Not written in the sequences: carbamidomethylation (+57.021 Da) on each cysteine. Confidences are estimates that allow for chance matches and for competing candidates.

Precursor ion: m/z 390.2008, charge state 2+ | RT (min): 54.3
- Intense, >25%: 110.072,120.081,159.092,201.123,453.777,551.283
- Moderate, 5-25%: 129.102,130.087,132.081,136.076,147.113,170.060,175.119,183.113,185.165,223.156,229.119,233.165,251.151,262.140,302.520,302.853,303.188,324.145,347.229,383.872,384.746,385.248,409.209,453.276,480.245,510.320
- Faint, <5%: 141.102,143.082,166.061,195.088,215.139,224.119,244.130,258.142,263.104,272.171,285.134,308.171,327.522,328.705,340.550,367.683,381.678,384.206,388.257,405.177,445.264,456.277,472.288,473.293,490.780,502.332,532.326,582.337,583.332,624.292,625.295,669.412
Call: DLAAFDK, probability 50% / DIAAFDK, probability 50%
Mass alone cannot separate the I and L versions.
Neutral mass: 778.387 Da
Explained peaks, assuming the first:
ion	m/z
a2	201.123
imm. F	120.081
y5	551.283
y1-18	129.102
y1	147.113
y2	262.140
y4	480.245
b2	229.119
y3	409.209
y1-17	130.087
int. AAFD	405.177
int. AA	143.082
y2-18	244.130
int. FD	263.104

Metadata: Sample origin: Mus musculus. The sample: genotype: wild type; health: healthy. Digestion was done with trypsin. The instrument in this experiment was Q Exactive HF-X; ions were fragmented by HCD.